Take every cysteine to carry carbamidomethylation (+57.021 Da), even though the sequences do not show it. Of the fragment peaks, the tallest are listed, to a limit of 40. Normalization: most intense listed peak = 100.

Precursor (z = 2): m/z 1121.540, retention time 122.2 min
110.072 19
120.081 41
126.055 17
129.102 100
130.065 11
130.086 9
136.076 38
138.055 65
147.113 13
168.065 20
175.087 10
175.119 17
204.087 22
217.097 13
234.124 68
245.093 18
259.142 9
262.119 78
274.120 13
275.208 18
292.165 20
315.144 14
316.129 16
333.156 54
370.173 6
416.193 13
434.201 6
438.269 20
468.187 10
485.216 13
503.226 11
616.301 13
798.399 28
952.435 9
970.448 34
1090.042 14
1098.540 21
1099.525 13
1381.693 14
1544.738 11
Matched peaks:
y(1) +K	147.113
y(2) +K	275.208
y(3) +Y	438.269
y(7)	798.399
y(9) +GD	970.448
y(10) +K	1098.540
b(2) +NF	262.119
b(3) +A	333.156
b(4) +T	434.201
y(1)-18	129.102
y(1)-17	130.086
y(9)-18	952.435
y(13)-64	1381.693
b(2)-17	245.093
b(3)-18	315.144
b(3)-17	316.129
b(4)-18	416.193
b(5)-18	503.226
a(2)	234.124
int(YK)	292.165
imm. F	120.081
imm. Y	136.076
Leading candidate: NFATSLYSM(ox)IKGDTSGDYKK
Certainty: 90%
Chemical formula: C98H152N24O34S; Theoretical neutral mass: 2241.0623 Da; Share of listed intensity explained: 69%; Protein: Annexin A5 (ANXA5, P08758); Precursor neutral mass: 2241.065 Da; Residues the ladder does not order: N1-F2, S5-I10, G12-D13, T14-D17

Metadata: The biological material was derived from Homo sapiens. Experimental condition: material: primary fibroblasts; treatment: interleukin 1-beta; extract: cytoplasmic fraction; method: Q Exactive, data-dependent, label-free. Proteolysis was carried out with trypsin. Fragmentation mode: HCD.